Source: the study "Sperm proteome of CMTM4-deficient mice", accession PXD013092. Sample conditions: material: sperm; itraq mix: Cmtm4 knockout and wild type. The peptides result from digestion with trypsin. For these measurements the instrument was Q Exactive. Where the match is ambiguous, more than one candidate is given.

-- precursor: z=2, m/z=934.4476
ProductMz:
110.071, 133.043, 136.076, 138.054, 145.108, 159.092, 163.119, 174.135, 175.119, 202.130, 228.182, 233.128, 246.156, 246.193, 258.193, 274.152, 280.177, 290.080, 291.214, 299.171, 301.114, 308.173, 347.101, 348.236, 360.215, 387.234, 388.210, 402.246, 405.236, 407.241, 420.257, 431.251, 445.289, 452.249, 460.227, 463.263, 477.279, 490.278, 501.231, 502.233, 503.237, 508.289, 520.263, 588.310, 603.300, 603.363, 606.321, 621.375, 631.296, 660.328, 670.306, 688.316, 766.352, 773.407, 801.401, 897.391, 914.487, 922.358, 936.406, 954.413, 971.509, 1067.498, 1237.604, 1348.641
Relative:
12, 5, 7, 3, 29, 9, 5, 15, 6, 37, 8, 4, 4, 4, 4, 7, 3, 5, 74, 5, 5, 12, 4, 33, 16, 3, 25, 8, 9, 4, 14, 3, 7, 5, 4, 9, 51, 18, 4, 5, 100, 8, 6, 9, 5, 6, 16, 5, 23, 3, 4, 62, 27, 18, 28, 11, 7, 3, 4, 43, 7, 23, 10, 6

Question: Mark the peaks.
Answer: [(291.214, "y1"), (420.257, "y2"), (477.279, "y3"), (606.321, "y4"), (766.352, "y5"), (897.391, "y6"), (954.413, "y7"), (1067.498, "y8"), (1237.604, "y10"), (202.130, "b1"), (388.210, "b2"), (503.237, "b3"), (631.296, "b4"), (688.316, "b5"), (801.401, "b6"), (914.487, "b7"), (971.509, "b8"), (402.246, "y2-H2O"), (588.310, "y4-H2O"), (936.406, "y7-H2O"), (1348.641, "y11-NH3"), (670.306, "b5-H2O"), (174.135, "a1"), (360.215, "a2"), (603.300, "a4"), (773.407, "a6"), (290.080, "C[Carbamidomethyl]E internal"), (299.171, "QGL internal"), (301.114, "DQG internal"), (347.101, "C[Carbamidomethyl]EG internal"), (133.043, "imm(C(cam))"), (159.092, "imm(W)"), (145.108, "tag ion")]

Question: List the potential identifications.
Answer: [iTRAQ4plex]-GWDQGLLGMC[Carbamidomethyl]EGEK[iTRAQ4plex] (confidence 0.99)

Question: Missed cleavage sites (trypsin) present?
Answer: Zero missed sites.

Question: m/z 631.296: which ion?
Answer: That peak, m/z 631.296, is b4: the first 4 residues (GWDQ), charge 1+.

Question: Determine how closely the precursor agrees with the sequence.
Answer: Theoretical m/z = 934.4497, thus error = -2.2 ppm.

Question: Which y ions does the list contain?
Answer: y1, y2, y3, y4, y5, y6, y7, y8 and y10.